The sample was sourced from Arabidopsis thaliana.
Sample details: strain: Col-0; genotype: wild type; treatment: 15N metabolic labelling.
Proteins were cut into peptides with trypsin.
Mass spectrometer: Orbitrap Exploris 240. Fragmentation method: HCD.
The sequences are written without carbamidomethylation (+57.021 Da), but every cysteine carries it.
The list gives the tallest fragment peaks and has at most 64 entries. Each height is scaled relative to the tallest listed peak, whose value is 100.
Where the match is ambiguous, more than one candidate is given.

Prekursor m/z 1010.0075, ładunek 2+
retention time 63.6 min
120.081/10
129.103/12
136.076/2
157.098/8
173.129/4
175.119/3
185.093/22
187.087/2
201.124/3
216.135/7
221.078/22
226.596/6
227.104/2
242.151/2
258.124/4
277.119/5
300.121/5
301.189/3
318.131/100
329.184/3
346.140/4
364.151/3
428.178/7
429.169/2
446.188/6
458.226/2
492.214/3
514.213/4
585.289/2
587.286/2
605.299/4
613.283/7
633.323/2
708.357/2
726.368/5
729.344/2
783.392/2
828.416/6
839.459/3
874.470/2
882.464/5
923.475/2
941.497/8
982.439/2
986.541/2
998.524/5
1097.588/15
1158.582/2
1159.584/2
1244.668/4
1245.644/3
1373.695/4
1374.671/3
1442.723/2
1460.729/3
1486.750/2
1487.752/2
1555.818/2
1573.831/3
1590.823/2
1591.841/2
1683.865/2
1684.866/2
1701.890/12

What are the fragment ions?
120.081 is Imm-F | 129.103 is internal GV-CO | 157.098 is internal GV | 173.129 is internal SL-CO | 185.093 is internal PS | 201.124 is internal SL | 216.135 is b2+ | 221.078 is y2+ | 227.104 is internal PE | 242.151 is internal LQ | 277.119 is internal FE | 300.121 is y3-H2O+ | 318.131 is y3+ | 329.184 is internal SLQ | 346.140 is internal FES-H2O | 364.151 is internal FES | 428.178 is y4-H2O+ | 429.169 is y4-NH3+ | 446.188 is y4+ | 458.226 is internal ESLQ | 514.213 is internal PETGE | 613.283 is internal PETGEV | 729.344 is b7+ | 828.416 is b8+ | 923.475 is b9-H2O+ | 941.497 is b9+ | 998.524 is b10+ | 1097.588 is b11+ | 1244.668 is b12+ | 1373.695 is b13+ | 1442.723 is b14-H2O+ | 1460.729 is b14+ | 1555.818 is b15-H2O+ | 1573.831 is b15+ | 1683.865 is b16-H2O+ | 1684.866 is b16-NH3+ | 1701.890 is b16+

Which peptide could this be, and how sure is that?
SKPETGEVIGVFESLQPSD [firm, 99%]

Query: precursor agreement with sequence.
Calculated m/z: 1009.9995; error: +7.9 ppm.

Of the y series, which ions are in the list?
y2, y3 and y4.

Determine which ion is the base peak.
mz=318.131; ion=y3+; description=the last 3 residues (PSD), charge 1+

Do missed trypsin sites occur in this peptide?
No missed sites.